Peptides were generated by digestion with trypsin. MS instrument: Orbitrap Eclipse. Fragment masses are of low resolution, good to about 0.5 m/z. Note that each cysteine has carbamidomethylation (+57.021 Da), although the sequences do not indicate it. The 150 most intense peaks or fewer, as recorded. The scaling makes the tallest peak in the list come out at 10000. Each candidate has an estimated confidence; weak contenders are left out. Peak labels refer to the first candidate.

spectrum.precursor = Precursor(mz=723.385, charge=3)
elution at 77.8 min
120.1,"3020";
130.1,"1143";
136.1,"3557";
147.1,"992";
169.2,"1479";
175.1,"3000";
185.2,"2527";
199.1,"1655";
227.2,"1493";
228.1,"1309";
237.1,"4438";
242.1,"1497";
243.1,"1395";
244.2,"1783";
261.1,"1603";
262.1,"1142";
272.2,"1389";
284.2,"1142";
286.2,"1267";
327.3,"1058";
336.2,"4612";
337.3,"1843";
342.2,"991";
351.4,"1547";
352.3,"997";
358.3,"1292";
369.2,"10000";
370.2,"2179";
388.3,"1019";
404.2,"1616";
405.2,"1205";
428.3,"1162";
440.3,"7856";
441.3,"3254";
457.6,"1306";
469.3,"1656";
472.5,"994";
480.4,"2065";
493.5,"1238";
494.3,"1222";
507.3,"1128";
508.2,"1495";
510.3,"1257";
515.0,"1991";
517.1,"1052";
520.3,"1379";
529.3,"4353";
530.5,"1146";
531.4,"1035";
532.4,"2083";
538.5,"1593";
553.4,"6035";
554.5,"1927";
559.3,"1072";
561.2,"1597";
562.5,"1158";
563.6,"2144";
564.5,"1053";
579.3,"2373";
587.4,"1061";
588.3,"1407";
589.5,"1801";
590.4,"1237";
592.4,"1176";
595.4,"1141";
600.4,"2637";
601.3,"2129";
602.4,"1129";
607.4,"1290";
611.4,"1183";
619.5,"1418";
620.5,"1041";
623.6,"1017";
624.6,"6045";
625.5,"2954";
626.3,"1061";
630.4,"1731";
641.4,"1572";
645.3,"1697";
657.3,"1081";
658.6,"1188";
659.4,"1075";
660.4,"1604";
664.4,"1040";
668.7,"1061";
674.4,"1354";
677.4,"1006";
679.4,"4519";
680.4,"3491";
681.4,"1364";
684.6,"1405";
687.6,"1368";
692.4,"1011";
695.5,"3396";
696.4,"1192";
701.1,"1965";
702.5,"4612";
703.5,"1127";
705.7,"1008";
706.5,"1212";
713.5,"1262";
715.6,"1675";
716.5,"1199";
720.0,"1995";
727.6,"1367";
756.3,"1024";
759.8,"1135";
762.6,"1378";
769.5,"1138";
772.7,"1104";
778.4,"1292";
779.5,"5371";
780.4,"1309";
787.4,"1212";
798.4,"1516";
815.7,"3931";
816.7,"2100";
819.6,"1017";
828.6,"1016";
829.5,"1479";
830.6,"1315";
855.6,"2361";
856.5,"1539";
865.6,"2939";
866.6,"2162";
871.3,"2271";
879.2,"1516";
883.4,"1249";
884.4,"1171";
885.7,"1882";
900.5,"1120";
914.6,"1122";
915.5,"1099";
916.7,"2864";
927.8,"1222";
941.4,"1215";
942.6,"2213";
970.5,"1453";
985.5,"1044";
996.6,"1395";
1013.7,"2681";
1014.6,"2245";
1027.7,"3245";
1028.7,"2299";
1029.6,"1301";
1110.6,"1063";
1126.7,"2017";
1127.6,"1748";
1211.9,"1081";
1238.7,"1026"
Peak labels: 147.1 is y(1), 244.2 is y(2), 404.2 is y(3), 679.4 is y(5), 778.4 is y(6), 677.4 is y(11)++, 762.6 is y(13)++, 237.1 is b(2), 336.2 is b(3), 702.5 is b(7), 815.7 is b(8), 914.6 is b(9), 227.2 is y(2)-NH3, 532.4 is b(5) or y(4), 120.1 is F immonium, 703.5 is b(7) 13C, 816.7 is b(8) 13C
Top hit: VHVPVLGLVQNM[+15.9949]SVFQCPK, probability 99%
Formula: C97H158N26O26S2
Theoretical neutral mass: 2167.1282 Da
Explained intensity: 15%
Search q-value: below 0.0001
Precursor neutral mass: 2167.133 Da
Order taken from the database: V1-H2, P4-L6, Q10-S13, F15-Q16